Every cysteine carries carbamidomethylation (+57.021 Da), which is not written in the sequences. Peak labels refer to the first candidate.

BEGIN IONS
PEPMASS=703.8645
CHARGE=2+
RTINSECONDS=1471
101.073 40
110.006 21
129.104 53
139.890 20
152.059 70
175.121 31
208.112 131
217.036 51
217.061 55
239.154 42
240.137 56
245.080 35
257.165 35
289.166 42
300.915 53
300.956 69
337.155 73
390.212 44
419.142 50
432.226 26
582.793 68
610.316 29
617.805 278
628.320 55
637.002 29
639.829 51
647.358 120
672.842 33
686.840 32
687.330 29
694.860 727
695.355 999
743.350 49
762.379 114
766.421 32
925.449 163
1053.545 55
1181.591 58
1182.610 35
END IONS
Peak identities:
m/z 175.121: y1
m/z 289.166: y3
m/z 390.212: y4
m/z 647.358: y7
m/z 762.379: y8
m/z 925.449: y9
m/z 1053.545: y10
m/z 1181.591: y11
m/z 639.829: y12^2
m/z 582.793: y11-NH3^2
m/z 208.112: b2-H2O
m/z 337.155: b3-NH3
m/z 628.320: b5-NH3
m/z 743.350: b6-NH3
m/z 101.073: a1
m/z 694.860: precursor-H2O^2
m/z 695.355: precursor-NH3^2
m/z 257.165: internal QK
Top hit: QPQKYDGTVTGGR
Match confidence: 99%
Intensity explained: 72%
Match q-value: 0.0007
Stretches of unproven order: G7-V9

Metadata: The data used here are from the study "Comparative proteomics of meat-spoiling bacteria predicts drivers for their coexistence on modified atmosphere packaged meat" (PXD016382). Conditions of this sample: material: bacterial cells; medium: meat simulation medium; time: exponential growth phase. Digested with trypsin. Instrument used: Q Exactive HF-X. Fragmentation used: HCD.